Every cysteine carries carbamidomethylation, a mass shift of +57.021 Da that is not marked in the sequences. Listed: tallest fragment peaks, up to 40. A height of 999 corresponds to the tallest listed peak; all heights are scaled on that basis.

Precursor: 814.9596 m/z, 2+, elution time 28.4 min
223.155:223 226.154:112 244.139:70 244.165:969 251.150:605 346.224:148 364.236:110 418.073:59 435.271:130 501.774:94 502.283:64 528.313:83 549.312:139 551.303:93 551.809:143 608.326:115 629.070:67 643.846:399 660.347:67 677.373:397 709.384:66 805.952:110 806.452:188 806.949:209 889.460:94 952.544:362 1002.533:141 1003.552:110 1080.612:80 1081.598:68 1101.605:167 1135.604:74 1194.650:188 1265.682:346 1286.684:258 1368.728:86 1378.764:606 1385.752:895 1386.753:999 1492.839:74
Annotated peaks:
- a2+, 223.155
- y2-H2O+, 226.154
- y2+, 244.165
- b2+, 251.150
- b3-H2O+, 346.224
- b3+, 364.236
- b4+, 435.271
- b9++, 501.774
- y5+, 528.313
- b5+, 549.312
- b10++, 551.303
- b11++, 608.326
- b12++, 643.846
- b6-NH3+, 660.347
- b6+, 677.373
- parent-H2O++, 805.952
- parent-NH3++, 806.452
- parent-NH3++ isotope, 806.949
- b8+, 889.460
- y9+, 952.544
- b9+, 1002.533
- y10+, 1080.612
- b10+, 1101.605
- y11+, 1194.650
- y12+, 1265.682
- b12+, 1286.684
- b13-NH3+, 1368.728
- y13+, 1378.764
- b13+, 1385.752
- b13+ isotope, 1386.753
ID: HLLANQPDLVNAVPK
Estimated probability: 99%
Could also be: none in contention
Mods: none
Molecular formula: C73H121N21O21
Cleavages seen: 11 of 14
From protein: Cell division protein FtsX (ftsX, A0A0D8FXU2)
Species: Ferrimicrobium acidiphilum
Precursor neutral mass: 1627.905 Da

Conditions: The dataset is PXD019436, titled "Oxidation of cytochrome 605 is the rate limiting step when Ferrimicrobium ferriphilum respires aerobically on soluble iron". organism=Ferrimicrobium acidiphilum DSM 19497. Digestion of the proteins employed trypsin. These are HCD spectra acquired on Orbitrap Fusion.